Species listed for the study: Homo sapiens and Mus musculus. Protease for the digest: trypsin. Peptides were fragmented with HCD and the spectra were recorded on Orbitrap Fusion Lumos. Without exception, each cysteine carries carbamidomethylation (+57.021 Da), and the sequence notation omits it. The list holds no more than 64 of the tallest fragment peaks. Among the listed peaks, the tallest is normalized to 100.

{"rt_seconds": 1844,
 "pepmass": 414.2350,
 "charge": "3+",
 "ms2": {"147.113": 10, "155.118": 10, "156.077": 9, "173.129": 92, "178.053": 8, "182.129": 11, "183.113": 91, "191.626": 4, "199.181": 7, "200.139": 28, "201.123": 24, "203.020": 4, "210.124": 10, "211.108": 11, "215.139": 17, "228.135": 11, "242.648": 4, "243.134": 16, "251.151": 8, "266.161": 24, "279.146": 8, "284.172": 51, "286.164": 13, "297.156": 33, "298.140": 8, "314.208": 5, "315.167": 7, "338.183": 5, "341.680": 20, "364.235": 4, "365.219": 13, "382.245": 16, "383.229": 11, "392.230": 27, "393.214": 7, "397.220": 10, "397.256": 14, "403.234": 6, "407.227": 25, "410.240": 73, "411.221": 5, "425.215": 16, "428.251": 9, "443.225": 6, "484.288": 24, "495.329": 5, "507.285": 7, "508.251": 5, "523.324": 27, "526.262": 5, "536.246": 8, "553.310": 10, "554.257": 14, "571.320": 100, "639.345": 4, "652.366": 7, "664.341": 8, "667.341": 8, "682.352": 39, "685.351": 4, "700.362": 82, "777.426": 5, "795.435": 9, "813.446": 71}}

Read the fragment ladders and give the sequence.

The precursor's neutral mass is 1239.683 Da, given m/z 414.2350 and charge 3+.

We read the y series from the C-terminus, starting from water plus a proton (19.018):
y1 147.113: +128.095 = K
y2 284.172: +137.059 = H
y3 397.256: +113.084 = L/I
y4 484.288: +87.032 = S
y5 571.320: +87.032 = S
y6 700.362: +129.042 = E
y7 813.446: +113.084 = L/I
From the end of the y ladder to the whole peptide (MH+): 427.24 = a stretch that the mass alone does not identify

Series: b; read from: N-terminus; start: a proton (1.007):
b2 228.135: +227.128 = a mass that would fit A + R, or L/I + N, or Q + V
b3 315.167: +87.032 = S
b4 428.251: +113.084 = L/I

What the steps support is <227.128>SLLESSLHK; they leave the rest open. Read L as L or I.

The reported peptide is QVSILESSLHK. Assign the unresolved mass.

- QV: calculated 227.127, observed 227.128
Peptide mass: 1239.682 Da (calculated).

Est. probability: 99%
Peak assignments: 147.113 -> y1, 173.129 -> internal SI-CO, 183.113 -> internal SI-H2O, 200.139 -> a2, 201.123 -> internal SI, 210.124 -> b2-H2O, 211.108 -> b2-NH3, 215.139 -> internal LE-CO, 228.135 -> b2, 242.648 -> y4 2+, 243.134 -> internal LE, 251.151 -> internal LH, 266.161 -> y2-H2O, 284.172 -> y2, 286.164 -> y5 2+, 297.156 -> b3-H2O, 298.140 -> b3-NH3, 314.208 -> internal SIL, 315.167 -> b3, 338.183 -> internal SLH, 341.680 -> y6-H2O 2+, 397.256 -> y3, 407.227 -> y7 2+, 410.240 -> b4-H2O, 411.221 -> b4-NH3, 425.215 -> internal SSLH, 428.251 -> b4, 484.288 -> y4, 507.285 -> y9 2+, 523.324 -> b5-H2O, 553.310 -> y5-H2O, 571.320 -> y5, 652.366 -> b6-H2O, 682.352 -> y6-H2O, 700.362 -> y6, 795.435 -> y7-H2O, 813.446 -> y7